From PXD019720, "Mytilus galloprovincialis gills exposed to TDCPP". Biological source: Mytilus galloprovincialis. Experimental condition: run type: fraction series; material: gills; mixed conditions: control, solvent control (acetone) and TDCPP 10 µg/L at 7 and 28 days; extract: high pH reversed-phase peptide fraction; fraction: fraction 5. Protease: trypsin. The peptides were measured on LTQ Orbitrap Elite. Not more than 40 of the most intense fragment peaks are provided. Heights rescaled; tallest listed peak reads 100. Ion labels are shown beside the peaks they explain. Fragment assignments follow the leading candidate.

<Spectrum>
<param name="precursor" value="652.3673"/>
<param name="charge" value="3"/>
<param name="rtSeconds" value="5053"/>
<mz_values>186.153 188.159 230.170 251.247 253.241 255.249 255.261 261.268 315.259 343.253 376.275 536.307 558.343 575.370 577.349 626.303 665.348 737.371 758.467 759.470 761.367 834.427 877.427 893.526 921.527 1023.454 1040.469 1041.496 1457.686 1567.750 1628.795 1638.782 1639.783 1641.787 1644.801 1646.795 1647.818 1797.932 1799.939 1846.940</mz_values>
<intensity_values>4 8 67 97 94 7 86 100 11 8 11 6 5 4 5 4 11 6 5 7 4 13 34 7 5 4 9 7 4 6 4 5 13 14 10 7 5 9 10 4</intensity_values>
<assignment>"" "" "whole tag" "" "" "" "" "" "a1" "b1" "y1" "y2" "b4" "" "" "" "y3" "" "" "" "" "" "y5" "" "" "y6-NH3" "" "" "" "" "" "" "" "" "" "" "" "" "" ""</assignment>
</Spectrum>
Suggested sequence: [TMT6plex]-LSGAK[TMT6plex]YPDEC[Carbamidomethyl]K[TMT6plex] [strong, 90%]
Mods: a TMT 6/10/11-plex tag on the N-terminus, a TMT 6/10/11-plex tag on K5, carbamidomethylation on C10 and a TMT 6/10/11-plex tag on K11
Chemical formula: C78[13C]12H146N17[15N]3O25S
Theoretical neutral mass: 1954.0802 Da
Precursor mass error: -0.1 ppm
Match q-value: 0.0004
Source protein: Arginine kinase (MGAL_10B039074, A0A8B6G3L2)
Protein's organism: Mytilus galloprovincialis
Neutral mass: 1954.080 Da